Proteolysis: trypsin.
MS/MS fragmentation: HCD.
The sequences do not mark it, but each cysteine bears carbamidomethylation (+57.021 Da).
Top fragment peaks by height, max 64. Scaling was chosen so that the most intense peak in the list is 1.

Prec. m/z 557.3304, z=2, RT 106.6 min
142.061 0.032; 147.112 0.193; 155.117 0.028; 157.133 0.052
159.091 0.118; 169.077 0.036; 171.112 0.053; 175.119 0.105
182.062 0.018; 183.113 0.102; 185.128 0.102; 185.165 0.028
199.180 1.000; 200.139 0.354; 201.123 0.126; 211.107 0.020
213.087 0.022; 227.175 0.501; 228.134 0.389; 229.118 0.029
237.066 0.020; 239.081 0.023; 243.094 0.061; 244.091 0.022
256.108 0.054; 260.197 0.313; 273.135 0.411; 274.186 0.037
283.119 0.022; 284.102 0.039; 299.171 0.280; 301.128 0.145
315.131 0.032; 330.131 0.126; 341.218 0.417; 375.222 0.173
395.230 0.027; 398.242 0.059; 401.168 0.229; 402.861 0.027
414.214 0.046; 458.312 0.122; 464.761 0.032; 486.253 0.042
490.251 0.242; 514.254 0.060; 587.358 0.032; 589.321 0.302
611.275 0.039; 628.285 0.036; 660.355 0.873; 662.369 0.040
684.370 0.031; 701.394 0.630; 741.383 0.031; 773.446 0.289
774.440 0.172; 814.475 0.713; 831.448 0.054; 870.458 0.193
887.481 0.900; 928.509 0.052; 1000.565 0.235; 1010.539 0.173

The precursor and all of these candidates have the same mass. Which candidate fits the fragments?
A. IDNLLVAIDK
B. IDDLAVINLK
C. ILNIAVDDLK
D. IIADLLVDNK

Answer: C
Count the b and y ions that match: 4 for A, 4 for B, 11 for C and 4 for D.

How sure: very high
Assignments:
- y1, 147.112
- internal IA-CO, 157.133
- internal AV, 171.112
- internal IA, 185.128
- a2, 199.180
- internal LN-CO, 200.139
- internal DL-CO, 201.123
- b2, 227.175
- internal LN, 228.134
- internal DL, 229.118
- y2, 260.197
- internal NIA, 299.171
- internal VDD, 330.131
- b3, 341.218
- y3, 375.222
- internal NIAV, 398.242
- internal AVDD, 401.168
- y4, 490.251
- y5, 589.321
- y6, 660.355
- y7, 773.446
- y8-NH3, 870.458
- y8, 887.481
- y9, 1000.565